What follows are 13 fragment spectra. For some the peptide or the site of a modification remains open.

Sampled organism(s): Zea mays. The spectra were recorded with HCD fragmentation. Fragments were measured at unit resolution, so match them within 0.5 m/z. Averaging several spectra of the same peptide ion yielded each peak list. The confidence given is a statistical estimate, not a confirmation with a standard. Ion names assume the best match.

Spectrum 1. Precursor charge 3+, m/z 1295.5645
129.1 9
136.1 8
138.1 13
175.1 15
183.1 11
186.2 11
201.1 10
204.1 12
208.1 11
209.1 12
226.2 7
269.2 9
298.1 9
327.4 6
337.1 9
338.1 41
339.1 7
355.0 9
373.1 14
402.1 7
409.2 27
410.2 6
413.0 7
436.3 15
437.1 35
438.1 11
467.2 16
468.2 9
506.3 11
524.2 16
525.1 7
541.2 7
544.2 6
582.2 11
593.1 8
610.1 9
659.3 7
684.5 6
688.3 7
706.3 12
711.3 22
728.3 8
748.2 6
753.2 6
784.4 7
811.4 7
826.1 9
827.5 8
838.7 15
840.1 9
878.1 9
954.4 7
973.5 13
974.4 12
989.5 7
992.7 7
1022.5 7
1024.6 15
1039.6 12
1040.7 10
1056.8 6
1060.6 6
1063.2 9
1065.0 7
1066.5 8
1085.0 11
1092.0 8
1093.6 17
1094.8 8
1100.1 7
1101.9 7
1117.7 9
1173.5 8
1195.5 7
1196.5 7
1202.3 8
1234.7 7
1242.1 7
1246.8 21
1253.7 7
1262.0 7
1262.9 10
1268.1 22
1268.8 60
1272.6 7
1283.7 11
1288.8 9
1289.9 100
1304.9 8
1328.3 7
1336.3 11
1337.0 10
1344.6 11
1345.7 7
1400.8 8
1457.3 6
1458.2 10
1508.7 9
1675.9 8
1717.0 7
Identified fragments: 136.1 = Imm-Y, 175.1 = y1, 208.1 = b2-H2O, 209.1 = b2-NH3, 226.2 = b2, 337.1 = b3-H2O, 338.1 = b3-NH3, 355.0 = b3, 436.3 = b4-H2O, 437.1 = b4-NH3, 438.1 = b4-NH3+i, 467.2 = y3, 524.2 = b5-NH3, 525.1 = b5-NH3+i, 541.2 = b5, 582.2 = y4, 610.1 = b6-H2O, 711.3 = y5, 954.4 = b9-NH3, 973.5 = y7, 1022.5 = b19-H2O^2, 1066.5 = b10-H2O, 1117.7 = y19^2, 1173.5 = y9, 1195.5 = b11-H2O, 1234.7 = y21^2, 1253.7 = b12-NH3, 1288.8 = y10, 1289.9 = precursor-H2O^3, 1337.0 = y23^2, 1508.7 = y12
Hits: {"QPEVSSIDDLEGFSM[+15.9949]GKPQM[+15.9949]PAYGN[+0.9840]TVFDEDYER": "probable", "QPEVSSIDDLEGFSM[+15.9949]GKPQ[+0.9840]M[+15.9949]PAYGNTVFDEDYER": "unlikely"}
PTMs: oxidation on M15, oxidation on M20 and deamidation on N25

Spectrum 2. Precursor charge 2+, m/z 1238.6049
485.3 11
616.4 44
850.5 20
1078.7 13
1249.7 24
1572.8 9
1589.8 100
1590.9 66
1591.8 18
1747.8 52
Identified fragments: 485.3 = b4-H2O, 616.4 = b5, 1249.7 = y11, 1572.8 = y14-NH3, 1589.8 = y14, 1590.9 = y14+i, 1747.8 = y16
Hits: {"LLM[+15.9949]ELIGTPNEGDLDFVNENAR": "possible"}

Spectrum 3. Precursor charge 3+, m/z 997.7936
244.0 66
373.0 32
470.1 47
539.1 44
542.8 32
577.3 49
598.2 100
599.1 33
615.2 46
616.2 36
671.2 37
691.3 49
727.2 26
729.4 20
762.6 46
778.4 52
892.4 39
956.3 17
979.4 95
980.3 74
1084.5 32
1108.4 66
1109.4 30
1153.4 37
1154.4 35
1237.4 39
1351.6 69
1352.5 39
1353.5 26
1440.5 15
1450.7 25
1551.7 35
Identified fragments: 598.2 = b6-NH3, 599.1 = b6-NH3+i, 615.2 = b6, 691.3 = y7, 762.6 = b15-H2O^2, 778.4 = y8, 892.4 = y9, 979.4 = y10, 980.3 = y10+i, 1084.5 = b10, 1108.4 = y11, 1109.4 = y11+i, 1153.4 = b11-H2O, 1237.4 = y12, 1351.6 = y13, 1352.5 = y13+i, 1440.5 = b14, 1450.7 = y14, 1551.7 = y15
Hits: {"QGVSNEPDQESLGVTVNEESNSGDSITAK": "probable"}
PTMs: none

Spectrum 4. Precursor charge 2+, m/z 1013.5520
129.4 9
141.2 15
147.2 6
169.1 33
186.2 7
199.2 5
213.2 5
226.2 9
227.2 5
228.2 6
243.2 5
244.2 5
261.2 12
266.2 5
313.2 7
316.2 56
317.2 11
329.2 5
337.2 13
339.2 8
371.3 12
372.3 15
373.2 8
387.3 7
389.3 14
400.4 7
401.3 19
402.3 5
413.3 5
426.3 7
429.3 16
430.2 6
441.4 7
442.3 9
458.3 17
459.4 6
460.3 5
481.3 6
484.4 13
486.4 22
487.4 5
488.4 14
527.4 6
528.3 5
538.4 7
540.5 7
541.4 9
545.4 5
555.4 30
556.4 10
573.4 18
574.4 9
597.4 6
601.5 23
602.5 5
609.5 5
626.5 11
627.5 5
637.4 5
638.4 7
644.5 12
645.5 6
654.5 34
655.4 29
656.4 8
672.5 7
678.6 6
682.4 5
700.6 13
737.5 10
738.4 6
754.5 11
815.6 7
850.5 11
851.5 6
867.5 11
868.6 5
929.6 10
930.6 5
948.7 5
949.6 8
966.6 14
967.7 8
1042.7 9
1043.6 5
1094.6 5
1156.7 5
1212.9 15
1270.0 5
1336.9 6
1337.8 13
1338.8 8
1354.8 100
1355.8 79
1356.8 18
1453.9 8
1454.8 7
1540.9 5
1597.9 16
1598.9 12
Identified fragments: 141.2 = a2, 147.2 = y1, 169.1 = b2, 243.2 = y2-H2O, 244.2 = y2-NH3, 261.2 = y2, 316.2 = b3, 371.3 = y3-H2O, 372.3 = y3-NH3, 389.3 = y3, 401.3 = a4, 429.3 = b4, 430.2 = b4+i, 458.3 = a5, 486.4 = b5, 487.4 = b5+i, 488.4 = y4, 545.4 = a6, 555.4 = b6-H2O, 556.4 = b6-H2O+i, 573.4 = b6, 574.4 = b6+i, 601.5 = y5, 602.5 = y5+i, 644.5 = a7, 654.5 = b7-H2O, 672.5 = b7, 682.4 = y6-H2O, 700.6 = y6, 815.6 = y7, 929.6 = y8, 930.6 = y8+i, 966.6 = b10-H2O, 1042.7 = y9, 1043.6 = y9+i, 1156.7 = y10, 1336.9 = y12-H2O, 1337.8 = y12-NH3, 1338.8 = y12-NH3+i, 1354.8 = y12, 1355.8 = y12+i, 1453.9 = y13, 1454.8 = y13+i, 1540.9 = y14, 1597.9 = y15, 1598.9 = y15+i
Hits: {"PAFLGSVPTNLNDVLVQNK": "confident"}
PTMs: none

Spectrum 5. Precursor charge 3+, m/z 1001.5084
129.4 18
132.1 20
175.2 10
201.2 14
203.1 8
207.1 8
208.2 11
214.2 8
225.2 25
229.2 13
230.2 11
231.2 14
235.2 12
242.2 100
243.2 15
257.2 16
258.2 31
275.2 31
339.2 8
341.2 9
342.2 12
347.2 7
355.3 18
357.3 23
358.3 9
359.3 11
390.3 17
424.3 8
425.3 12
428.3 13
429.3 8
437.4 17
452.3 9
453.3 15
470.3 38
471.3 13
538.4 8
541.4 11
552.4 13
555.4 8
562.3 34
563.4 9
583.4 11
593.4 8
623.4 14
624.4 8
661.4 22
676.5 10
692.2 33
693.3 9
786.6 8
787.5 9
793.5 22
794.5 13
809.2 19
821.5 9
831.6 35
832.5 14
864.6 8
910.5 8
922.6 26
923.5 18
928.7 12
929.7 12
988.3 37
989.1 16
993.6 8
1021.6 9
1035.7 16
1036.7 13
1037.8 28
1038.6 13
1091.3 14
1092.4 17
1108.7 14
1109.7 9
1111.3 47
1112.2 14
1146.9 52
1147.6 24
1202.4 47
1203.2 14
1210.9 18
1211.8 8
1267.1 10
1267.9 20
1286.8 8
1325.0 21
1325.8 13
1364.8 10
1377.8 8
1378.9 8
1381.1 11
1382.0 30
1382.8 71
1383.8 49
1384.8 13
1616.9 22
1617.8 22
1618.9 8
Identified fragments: 214.2 = a2, 225.2 = b2-NH3, 242.2 = b2, 257.2 = y2-H2O, 258.2 = y2-NH3, 275.2 = y2, 355.3 = b3, 390.3 = y3, 452.3 = b4-H2O, 453.3 = b4-NH3, 470.3 = b4, 471.3 = b4+i, 538.4 = y10^2, 555.4 = a5, 562.3 = y5, 563.4 = y5+i, 583.4 = b5, 661.4 = y6, 692.2 = y13^2, 809.2 = y15^2, 831.6 = y8, 832.5 = y8+i, 864.6 = y16-H2O^2, 929.7 = b8, 988.3 = y18^2, 1037.8 = y19^2, 1111.3 = y20^2, 1146.9 = y21^2, 1210.9 = y22^2, 1267.1 = y23^2, 1325.0 = y24^2, 1364.8 = b25^2 or y13-H2O, 1382.8 = y13, 1383.8 = y13+i, 1616.9 = y15, 1617.8 = y15+i
Hits: {"LQLDIQAFVTQEPHPPLEDGIVGDDQK": "confident"}
PTMs: none

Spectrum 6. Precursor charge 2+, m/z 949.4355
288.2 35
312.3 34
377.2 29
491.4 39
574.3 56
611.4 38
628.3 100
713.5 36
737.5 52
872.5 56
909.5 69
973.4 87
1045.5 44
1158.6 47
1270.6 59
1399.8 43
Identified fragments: 377.2 = y3, 491.4 = y4, 611.4 = b5-NH3, 628.3 = b5, 872.5 = y7, 973.4 = y8, 1270.6 = y11, 1399.8 = y12
Hits: {"PNTWEILATAYM[+15.9949]NDDK": "probable"}
PTMs: oxidation on M12

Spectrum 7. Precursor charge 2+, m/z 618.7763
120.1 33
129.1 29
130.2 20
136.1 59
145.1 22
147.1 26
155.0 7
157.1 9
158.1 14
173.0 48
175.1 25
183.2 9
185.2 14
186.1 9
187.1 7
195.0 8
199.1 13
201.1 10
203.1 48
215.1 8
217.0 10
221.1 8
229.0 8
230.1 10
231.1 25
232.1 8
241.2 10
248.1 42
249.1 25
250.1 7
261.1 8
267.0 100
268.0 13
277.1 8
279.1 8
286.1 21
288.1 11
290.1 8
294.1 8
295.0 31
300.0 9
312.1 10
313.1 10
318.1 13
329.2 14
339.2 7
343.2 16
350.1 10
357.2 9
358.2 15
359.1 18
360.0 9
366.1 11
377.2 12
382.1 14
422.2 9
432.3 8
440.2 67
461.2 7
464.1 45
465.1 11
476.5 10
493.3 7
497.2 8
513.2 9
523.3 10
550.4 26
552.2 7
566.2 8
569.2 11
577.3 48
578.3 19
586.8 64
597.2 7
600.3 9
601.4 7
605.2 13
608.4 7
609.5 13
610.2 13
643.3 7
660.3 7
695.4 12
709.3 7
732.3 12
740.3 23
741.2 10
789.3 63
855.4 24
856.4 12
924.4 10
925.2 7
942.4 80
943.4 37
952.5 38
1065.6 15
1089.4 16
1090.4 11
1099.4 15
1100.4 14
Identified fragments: 136.1 = Imm-Y, 147.1 = y1, 230.1 = y2-H2O, 231.1 = y2-NH3, 248.1 = y2, 267.0 = a2, 277.1 = b2-H2O, 295.0 = b2, 377.2 = y3, 382.1 = b3, 464.1 = y4, 465.1 = y4+i, 497.2 = b4, 577.3 = y5, 578.3 = y5+i, 660.3 = b5, 740.3 = y6, 741.2 = y6+i, 855.4 = y7, 856.4 = y7+i, 924.4 = y8-H2O, 925.2 = y8-H2O+i, 942.4 = y8, 943.4 = y8+i, 1089.4 = y9
Hits: {"M[+15.9949]FSDYLSETK": "confident"}
PTMs: oxidation on M1

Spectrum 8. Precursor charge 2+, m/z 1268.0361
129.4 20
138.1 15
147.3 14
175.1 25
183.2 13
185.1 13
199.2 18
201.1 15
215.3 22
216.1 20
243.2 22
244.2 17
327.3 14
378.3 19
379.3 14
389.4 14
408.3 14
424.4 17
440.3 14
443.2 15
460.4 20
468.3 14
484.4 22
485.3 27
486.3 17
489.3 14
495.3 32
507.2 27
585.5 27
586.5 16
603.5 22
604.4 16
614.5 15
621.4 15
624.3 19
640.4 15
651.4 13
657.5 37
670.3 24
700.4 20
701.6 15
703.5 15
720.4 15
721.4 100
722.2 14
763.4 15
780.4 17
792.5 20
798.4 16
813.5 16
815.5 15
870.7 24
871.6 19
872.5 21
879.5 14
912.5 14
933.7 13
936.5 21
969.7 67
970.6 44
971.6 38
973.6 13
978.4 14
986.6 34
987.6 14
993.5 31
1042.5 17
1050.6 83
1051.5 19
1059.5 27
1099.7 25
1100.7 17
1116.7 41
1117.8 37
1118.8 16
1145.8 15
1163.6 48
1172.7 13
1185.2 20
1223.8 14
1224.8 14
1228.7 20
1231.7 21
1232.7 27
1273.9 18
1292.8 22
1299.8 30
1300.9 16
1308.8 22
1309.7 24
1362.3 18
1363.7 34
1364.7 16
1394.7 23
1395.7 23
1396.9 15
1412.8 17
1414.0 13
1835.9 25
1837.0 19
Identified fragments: 147.3 = y1, 243.2 = y2-H2O, 378.3 = b3, 408.3 = y3, 489.3 = b4-H2O, 495.3 = y4, 507.2 = b4, 624.3 = y5, 670.3 = b5, 721.4 = y6, 722.2 = y6+i, 780.4 = b6-H2O, 792.5 = y7, 798.4 = b6, 879.5 = y8, 912.5 = b7, 933.7 = y18^2, 936.5 = y9, 993.5 = y10, 1042.5 = b8-NH3, 1050.6 = y11, 1051.5 = y11+i, 1059.5 = b8, 1163.6 = y12, 1292.8 = y13, 1363.7 = y14, 1364.7 = y14+i
Hits: {"M[+15.9949]DDEYQNFLAELGGGSAPESM[+15.9949]NK": "confident"}
PTMs: oxidation on M1 and oxidation on M21

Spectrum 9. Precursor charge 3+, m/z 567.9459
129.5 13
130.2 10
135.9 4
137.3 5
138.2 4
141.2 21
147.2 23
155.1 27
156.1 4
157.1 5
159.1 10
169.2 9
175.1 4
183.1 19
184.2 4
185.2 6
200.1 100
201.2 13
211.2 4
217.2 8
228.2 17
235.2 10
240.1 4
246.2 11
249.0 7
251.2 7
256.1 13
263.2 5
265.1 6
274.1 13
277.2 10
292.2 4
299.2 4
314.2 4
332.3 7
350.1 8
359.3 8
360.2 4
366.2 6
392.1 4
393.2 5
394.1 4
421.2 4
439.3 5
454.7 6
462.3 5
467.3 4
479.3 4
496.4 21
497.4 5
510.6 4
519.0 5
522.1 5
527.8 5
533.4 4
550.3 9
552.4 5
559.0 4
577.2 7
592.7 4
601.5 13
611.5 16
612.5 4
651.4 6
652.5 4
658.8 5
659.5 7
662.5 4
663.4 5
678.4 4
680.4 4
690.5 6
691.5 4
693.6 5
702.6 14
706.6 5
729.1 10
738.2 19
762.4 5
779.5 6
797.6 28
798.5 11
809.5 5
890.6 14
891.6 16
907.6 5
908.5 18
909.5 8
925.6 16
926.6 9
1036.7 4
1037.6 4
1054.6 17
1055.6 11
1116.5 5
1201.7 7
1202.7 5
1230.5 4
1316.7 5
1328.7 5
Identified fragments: 130.2 = y1-NH3, 147.2 = y1, 159.1 = Imm-W, 200.1 = a2, 211.2 = b2-NH3, 228.2 = b2, 246.2 = y2, 299.2 = b3, 359.3 = y3, 496.4 = y4, 497.4 = y4+i, 527.8 = y8^2, 601.5 = y9^2, 611.5 = y5, 612.5 = y5+i, 702.6 = y11^2, 729.1 = b12^2 or y12-H2O^2, 738.2 = y12^2, 779.5 = y6-H2O, 797.6 = y6, 798.5 = y6+i, 908.5 = y7-NH3, 909.5 = y7-NH3+i, 925.6 = y7, 926.6 = y7+i, 1054.6 = y8, 1055.6 = y8+i, 1201.7 = y9, 1202.7 = y9+i, 1316.7 = y10
Hits: {"NIASDFEQWN[+0.9840]HLVK": "confident"}
PTMs: deamidation on N10

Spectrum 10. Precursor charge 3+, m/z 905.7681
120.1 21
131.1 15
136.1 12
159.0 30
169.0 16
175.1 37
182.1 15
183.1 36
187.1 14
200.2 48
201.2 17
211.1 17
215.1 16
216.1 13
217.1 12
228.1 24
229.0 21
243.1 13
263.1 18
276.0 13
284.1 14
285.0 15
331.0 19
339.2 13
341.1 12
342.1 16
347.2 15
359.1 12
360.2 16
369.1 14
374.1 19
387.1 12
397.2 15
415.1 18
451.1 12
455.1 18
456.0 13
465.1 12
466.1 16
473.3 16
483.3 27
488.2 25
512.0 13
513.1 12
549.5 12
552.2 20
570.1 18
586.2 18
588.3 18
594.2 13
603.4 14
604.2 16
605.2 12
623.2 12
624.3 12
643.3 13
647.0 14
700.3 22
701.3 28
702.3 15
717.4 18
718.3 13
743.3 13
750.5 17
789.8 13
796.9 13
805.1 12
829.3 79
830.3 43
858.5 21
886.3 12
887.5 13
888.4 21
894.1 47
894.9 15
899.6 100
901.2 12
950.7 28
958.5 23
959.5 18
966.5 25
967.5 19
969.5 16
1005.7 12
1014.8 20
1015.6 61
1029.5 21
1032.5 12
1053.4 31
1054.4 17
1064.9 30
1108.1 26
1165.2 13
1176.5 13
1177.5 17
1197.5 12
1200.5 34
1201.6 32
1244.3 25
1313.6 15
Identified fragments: 120.1 = Imm-F, 159.0 = Imm-W, 175.1 = y1, 211.1 = b2-H2O, 228.1 = y2-H2O, 369.1 = b4-H2O, 387.1 = b4, 488.2 = y4, 586.2 = y5-NH3, 588.3 = b6, 603.4 = y5, 750.5 = y12^2, 829.3 = y7, 830.3 = y7+i, 858.5 = y14^2, 894.1 = y15^2, 899.6 = precursor-H2O^3, 950.7 = y16^2, 966.5 = y8, 967.5 = y8+i, 1053.4 = y9, 1054.4 = y9+i, 1064.9 = y18^2, 1108.1 = y19^2, 1165.2 = y20^2, 1200.5 = y10, 1201.6 = y10+i, 1244.3 = y22^2, 1313.6 = y11
Hits: {"Q[+0.9840]VGTNSVEIATDWLFSHPEDELAR": "confident"}
PTMs: deamidation on Q1

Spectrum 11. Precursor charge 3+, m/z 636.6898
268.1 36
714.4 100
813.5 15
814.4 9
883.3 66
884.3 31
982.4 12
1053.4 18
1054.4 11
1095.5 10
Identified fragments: 714.4 = y7, 813.5 = y8, 814.4 = y8+i, 1095.5 = b11
Hits: {"LVPVAVTGDQDVALAGVQR": "possible"}

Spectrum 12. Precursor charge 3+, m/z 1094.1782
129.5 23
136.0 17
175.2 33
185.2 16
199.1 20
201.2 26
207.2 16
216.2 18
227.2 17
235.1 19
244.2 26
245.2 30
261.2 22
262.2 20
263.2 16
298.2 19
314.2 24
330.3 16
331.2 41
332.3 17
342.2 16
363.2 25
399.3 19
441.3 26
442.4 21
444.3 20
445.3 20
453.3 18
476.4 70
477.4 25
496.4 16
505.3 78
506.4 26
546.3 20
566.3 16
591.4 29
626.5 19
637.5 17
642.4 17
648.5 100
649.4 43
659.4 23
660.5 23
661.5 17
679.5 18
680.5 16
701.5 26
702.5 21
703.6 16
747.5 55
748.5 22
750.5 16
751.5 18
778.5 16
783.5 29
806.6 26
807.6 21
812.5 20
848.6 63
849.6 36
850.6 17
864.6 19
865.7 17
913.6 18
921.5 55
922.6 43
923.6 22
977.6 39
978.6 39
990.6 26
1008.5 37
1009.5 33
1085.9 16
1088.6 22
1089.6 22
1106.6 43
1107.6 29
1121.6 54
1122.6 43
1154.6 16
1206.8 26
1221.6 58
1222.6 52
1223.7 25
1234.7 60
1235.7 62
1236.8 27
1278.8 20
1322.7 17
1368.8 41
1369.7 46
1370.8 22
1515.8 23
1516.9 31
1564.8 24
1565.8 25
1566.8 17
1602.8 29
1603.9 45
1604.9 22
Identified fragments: 175.2 = y1, 244.2 = y2-H2O, 245.2 = y2-NH3, 262.2 = y2, 330.3 = b5^2, 363.2 = y3, 399.3 = b3-H2O, 476.4 = y4, 477.4 = y4+i, 546.3 = b4, 591.4 = y5, 648.5 = y6, 649.4 = y6+i, 659.4 = b5, 747.5 = y7, 748.5 = y7+i, 783.5 = b13^2, 806.6 = b6, 848.6 = y8, 849.6 = y8+i, 921.5 = b7, 977.6 = y9, 990.6 = b8-H2O, 1008.5 = b8, 1106.6 = y10, 1107.6 = y10+i, 1121.6 = b9, 1122.6 = b9+i, 1221.6 = y11, 1222.6 = y11+i, 1234.7 = b10, 1368.8 = y12, 1515.8 = y13, 1602.8 = y14
Hits: {"MREELFDSILSQ[+0.9840]DISFFDEETVGDLTSR": "confident"}
PTMs: deamidation on Q12

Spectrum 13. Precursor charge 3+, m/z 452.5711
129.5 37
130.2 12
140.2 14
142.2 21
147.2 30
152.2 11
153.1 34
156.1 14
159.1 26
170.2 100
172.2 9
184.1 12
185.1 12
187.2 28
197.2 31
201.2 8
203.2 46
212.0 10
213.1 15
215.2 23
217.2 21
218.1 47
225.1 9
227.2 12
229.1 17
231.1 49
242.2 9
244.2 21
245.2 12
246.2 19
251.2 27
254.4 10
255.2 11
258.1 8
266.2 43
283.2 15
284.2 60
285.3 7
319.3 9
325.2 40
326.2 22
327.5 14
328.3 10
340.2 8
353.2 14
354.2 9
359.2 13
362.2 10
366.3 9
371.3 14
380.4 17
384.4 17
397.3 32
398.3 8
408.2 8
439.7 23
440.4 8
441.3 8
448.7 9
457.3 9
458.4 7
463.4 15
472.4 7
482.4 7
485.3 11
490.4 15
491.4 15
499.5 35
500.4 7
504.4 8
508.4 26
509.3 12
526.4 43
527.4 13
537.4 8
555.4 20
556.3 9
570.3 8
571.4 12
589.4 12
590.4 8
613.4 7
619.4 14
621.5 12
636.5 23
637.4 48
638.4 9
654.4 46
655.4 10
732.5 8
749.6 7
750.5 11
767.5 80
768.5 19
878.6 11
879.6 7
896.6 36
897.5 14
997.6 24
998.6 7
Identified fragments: 130.2 = y1-NH3, 147.2 = y1, 218.1 = a2, 229.1 = b2-NH3, 246.2 = b2, 266.2 = y2-H2O, 284.2 = y2, 359.2 = b3, 384.4 = y6^2, 397.3 = y3, 398.3 = y3+i, 448.7 = y7^2, 499.5 = y8^2, 508.4 = y4-H2O, 526.4 = y4, 527.4 = y4+i, 589.4 = b5, 621.5 = y10^2, 654.4 = y5, 655.4 = y5+i, 749.6 = y6-H2O, 767.5 = y6, 768.5 = y6+i, 896.6 = y7, 897.5 = y7+i, 997.6 = y8, 998.6 = y8+i
Hits: {"NMLTELQELHK": "confident"}
PTMs: none